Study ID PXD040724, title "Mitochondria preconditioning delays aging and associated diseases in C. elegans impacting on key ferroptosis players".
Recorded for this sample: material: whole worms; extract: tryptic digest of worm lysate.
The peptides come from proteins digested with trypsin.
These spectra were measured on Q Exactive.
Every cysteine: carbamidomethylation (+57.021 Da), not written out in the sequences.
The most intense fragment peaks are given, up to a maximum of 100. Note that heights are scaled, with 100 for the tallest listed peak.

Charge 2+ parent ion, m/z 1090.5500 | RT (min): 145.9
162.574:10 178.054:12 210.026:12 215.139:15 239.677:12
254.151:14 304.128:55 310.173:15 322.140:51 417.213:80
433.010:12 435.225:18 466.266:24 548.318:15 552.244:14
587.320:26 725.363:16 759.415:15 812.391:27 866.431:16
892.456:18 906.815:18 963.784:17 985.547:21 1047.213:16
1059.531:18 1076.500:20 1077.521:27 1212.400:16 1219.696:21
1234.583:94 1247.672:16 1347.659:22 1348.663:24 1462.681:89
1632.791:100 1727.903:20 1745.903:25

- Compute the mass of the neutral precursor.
  Computed: 2179.085 Da. Method: (m/z − 1.00728) × 2.

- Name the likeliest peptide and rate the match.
  YGTIIGIDLGTTYSCVGVYK
Est. probability: 99%

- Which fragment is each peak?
  int TI (215.139), b3-H2O+ (304.128), y2+ (310.173), b3+ (322.140), b4-H2O+ (417.213), b4+ (435.225), y4+ (466.266), b5+ (548.318), b6-H2O+ (587.320), y6+ (725.363), y7+ (812.391), b10-H2O+ (985.547), y9+ (1076.500), y11+ (1234.583), y12+ (1347.659), y12+ iso1 (1348.663), y13+ (1462.681), y15+ (1632.791), y16+ (1745.903)

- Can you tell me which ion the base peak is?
  Ion y15+ is the peak at m/z 1632.791: the last 15 residues (GIDLGTTYSCVGVYK), charge 1+.

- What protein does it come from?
  Heat shock 70 kDa protein C (hsp-3, P27420), residues 32 to 51.

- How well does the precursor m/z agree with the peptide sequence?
  Taking 1090.5508 as the calculated m/z, the error equals -0.8 ppm.

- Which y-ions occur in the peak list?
  y2, y4, y6, y7, y9, y11, y12, y13, y15 and y16.